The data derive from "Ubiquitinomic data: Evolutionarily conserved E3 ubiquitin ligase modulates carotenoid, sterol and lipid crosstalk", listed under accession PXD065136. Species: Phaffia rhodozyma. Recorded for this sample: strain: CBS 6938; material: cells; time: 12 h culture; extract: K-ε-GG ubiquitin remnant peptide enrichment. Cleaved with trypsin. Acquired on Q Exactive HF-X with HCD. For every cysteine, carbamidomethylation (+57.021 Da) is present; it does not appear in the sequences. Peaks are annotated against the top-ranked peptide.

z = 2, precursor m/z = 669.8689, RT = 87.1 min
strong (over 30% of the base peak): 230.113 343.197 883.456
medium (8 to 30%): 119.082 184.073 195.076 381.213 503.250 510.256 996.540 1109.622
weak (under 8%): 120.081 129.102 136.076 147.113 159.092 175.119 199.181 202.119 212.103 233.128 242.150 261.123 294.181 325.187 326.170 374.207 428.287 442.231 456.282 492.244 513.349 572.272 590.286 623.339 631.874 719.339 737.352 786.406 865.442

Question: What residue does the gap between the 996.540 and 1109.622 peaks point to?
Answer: gap=113.082; residue=leucine or isoleucine (L/I); residue mass=113.084

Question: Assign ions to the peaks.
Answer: y1 +K = 147.11; y2 +F = 294.18; y3 +S = 381.21; y4 +E = 510.26; y5 +L = 623.34; y6 +Y = 786.41; y7 +P = 883.46; y7(2+) = 442.23; y8 +I = 996.54; y9 +L = 1109.62; b2 +TQ = 230.11; b3 +L = 343.20; b4 +I = 456.28; y1-H2O = 129.10; y4-H2O = 492.24; y7-H2O = 865.44; b2-H2O = 212.10; b3-H2O = 325.19; b3-NH3 = 326.17; a2 = 202.12; a4 = 428.29; internal PY-CO = 233.13; internal QL = 242.15; internal PY = 261.12; internal IPY = 374.21; internal PYLE = 503.25; internal PYLES = 590.29; internal PYLESF = 737.35; imm F = 120.08; imm Y = 136.08

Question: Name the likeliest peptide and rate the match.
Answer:
  TQLIPYLESFK - firm, 99%